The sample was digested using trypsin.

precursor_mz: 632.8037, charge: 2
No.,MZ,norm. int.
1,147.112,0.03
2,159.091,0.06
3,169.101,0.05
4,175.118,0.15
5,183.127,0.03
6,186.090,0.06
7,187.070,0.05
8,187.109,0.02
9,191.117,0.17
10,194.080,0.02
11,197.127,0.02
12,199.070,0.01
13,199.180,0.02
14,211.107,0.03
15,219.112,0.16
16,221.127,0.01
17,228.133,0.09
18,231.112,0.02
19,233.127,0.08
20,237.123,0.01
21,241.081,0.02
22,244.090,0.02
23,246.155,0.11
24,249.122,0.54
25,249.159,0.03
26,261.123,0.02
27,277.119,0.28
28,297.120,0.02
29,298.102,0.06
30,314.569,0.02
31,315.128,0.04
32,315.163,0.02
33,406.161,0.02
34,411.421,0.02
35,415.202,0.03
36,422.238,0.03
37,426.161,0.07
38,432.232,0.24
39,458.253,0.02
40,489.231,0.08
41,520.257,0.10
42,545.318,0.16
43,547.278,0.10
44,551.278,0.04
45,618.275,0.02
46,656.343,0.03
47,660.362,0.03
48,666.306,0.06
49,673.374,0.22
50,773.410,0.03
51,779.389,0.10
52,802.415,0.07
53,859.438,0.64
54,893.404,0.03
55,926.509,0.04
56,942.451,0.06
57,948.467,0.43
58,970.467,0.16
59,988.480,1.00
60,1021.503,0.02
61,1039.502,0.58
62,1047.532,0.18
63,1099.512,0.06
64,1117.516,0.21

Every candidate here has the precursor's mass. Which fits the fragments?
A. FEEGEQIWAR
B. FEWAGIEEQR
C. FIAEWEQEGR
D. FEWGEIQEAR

It's A: FEEGEQIWAR. Matching the b and y ions to the spectrum gives 11 for A, 5 for B, 3 for C and 6 for D.

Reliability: firm, 99%
Ion assignments: imm. W at 159.09, y(1) at 175.12, internal EG at 187.07, y(2) at 246.16, a(2) at 249.12, b(2) at 277.12, internal GEQ-H2O at 297.12, internal GEQ at 315.13, b(3) at 406.16, y(3)-NH3 at 415.20, y(3) at 432.23, y(4) at 545.32, y(5)-NH3 at 656.34, y(5) at 673.37, y(6) at 802.42, y(7) at 859.44, y(8)-H2O at 970.47, y(8) at 988.48, y(9)-H2O at 1099.51, y(9) at 1117.52
Further peaks fit a co-eluting peptide: AFVSSNLSLGDR, 2+, precursor 633.33. Ions: b(2) at 219.11, y(5) at 547.28, y(6) at 660.36, y(9) at 948.47, y(10) at 1047.53